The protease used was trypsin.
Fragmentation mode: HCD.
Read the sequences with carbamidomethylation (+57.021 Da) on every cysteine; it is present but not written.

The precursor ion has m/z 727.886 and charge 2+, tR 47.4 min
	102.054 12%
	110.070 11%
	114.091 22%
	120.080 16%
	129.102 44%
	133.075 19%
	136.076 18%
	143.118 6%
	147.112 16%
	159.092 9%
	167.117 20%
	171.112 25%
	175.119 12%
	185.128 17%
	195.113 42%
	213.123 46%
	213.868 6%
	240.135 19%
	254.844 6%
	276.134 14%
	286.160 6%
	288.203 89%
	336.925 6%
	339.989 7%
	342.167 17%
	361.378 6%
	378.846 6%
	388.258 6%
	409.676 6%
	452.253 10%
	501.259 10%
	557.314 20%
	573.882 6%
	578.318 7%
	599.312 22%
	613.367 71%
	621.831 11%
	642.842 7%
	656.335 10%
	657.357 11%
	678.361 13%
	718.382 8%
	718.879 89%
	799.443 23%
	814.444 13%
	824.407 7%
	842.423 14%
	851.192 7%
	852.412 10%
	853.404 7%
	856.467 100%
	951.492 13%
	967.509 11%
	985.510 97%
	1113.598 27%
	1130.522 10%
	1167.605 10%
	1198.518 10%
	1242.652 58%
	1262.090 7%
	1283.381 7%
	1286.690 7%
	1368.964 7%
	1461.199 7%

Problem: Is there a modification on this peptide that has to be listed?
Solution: Yes, it is modified: acetylation on the N-terminus.

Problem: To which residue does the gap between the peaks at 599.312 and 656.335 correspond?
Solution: Peak-to-peak difference 57.023; matches glycine (G), residue mass 57.021.

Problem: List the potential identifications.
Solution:
- (+42.01)-VAEKEGWPLDIR [confident]

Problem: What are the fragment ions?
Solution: y1 at 175.119, y2 at 288.203, y5 at 613.367, y6 at 799.443, y7 at 856.467, y8 at 985.510, y9 at 1113.598, y9^2+ at 557.314, y10 at 1242.652, y10^2+ at 621.831, y11^2+ at 657.357, b2 at 213.123, b3 at 342.167, b5 at 599.312, b6 at 656.335, y8-18 at 967.509, b2-18 at 195.113, b4-18 at 452.253, b7-18 at 824.407, a1 at 114.091, a2 at 185.128, p-18^2+ at 718.879, immonium E at 102.054, immonium W at 159.092

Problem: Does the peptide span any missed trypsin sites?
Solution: Missed sites: 1, after K4.

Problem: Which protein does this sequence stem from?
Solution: Aconitate hydratase, mitochondrial (ACO2, Q99798), residues 367 to 378.

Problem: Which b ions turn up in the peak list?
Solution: b2, b3, b5 and b6.